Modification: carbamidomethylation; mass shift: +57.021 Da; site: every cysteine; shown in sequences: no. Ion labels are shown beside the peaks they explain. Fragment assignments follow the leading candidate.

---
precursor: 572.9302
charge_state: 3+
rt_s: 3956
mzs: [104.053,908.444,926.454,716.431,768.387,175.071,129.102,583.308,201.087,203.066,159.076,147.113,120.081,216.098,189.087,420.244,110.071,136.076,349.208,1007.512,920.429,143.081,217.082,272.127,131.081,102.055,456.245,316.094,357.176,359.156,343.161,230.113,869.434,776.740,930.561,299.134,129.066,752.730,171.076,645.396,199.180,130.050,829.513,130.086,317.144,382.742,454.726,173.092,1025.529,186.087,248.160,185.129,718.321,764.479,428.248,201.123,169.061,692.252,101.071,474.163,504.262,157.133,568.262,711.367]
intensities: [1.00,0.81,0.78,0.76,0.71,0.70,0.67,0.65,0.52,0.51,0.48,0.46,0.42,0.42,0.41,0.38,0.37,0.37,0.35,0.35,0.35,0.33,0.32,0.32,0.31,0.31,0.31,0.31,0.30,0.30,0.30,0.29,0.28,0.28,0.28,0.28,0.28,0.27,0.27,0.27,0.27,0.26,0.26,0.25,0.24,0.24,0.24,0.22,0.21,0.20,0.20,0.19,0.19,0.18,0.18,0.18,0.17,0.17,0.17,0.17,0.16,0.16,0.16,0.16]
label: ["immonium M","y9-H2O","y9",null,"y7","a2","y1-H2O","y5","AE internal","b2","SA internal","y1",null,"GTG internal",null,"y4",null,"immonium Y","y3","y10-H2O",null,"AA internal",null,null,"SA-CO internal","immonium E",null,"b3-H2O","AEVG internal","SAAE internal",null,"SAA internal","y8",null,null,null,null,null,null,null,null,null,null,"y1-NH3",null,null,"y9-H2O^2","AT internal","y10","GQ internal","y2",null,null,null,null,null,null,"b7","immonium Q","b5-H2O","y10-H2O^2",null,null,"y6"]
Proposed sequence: DSMSAAEVGTGQYATTK
Certainty: 99%
Mods: none
Molecular formula: C70H113N19O29S
Calculated monoisotopic mass: 1715.7672 Da
Mass error: +0.9 ppm
Intensity explained: 63%
Bond coverage: 11 of 16
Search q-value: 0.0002
Precursor neutral mass: 1715.769 Da

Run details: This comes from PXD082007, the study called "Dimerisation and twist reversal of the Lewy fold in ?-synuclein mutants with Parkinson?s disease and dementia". The material is from Homo sapiens. Experimental condition: material: brain; extract: sarkosyl-insoluble fraction; method: label-free LC-MS/MS, Q Exactive Plus. For digestion, trypsin was used. Fragmentation method: HCD.